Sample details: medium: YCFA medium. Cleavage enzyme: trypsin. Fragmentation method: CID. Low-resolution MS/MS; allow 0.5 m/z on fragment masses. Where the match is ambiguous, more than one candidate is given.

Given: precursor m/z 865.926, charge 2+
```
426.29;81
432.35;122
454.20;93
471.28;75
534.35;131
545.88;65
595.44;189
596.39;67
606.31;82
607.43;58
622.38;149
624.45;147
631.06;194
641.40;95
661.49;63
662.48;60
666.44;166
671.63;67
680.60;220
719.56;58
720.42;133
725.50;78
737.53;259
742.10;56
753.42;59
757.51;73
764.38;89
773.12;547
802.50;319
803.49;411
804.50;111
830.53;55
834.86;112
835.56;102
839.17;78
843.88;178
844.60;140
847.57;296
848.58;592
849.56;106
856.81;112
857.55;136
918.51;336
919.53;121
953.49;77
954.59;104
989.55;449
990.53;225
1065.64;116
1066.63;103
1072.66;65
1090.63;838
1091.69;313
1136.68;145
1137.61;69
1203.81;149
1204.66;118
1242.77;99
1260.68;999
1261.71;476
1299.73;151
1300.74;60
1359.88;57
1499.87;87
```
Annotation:
432.35  y4
595.44  y5
666.44  y6
803.49  y7
918.51  y8
989.55  y9
1090.63  y10
545.88  y10(2+)
1203.81  y11
1260.68  y12
631.06  y12(2+)
1359.88  y13
680.60  y13(2+)
737.53  y14(2+)
773.12  y15(2+)
471.28  b5
641.40  b7
1065.64  b11
1136.68  b12
1299.73  b13
1499.87  b15
1072.66  y10-18
1242.77  y12-18
671.63  y13-18(2+)
454.20  b5-17
624.45  b7-17
725.50  b8-17
856.81  precursor-18(2+)
596.39  y5 isotope
804.50  y7 isotope
919.53  y8 isotope
990.53  y9 isotope
1091.69  y10 isotope
1137.61  b12 isotope
1204.66  y11 isotope
1261.71  y12 isotope
1300.74  b13 isotope
Best candidate: GEANVGLTADHAYTVGR, almost certain, 99%
Matched intensity: 69%; Backbone bonds with an ion: 13 of 16; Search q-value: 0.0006; Source protein: Phosphoglucosamine mutase (glmM, A0A1M6FJV8); Residues: 12-28; Neutral mass: 1729.837 Da; Residues the ladder does not order: G1-E2, T14-V15, G16-R17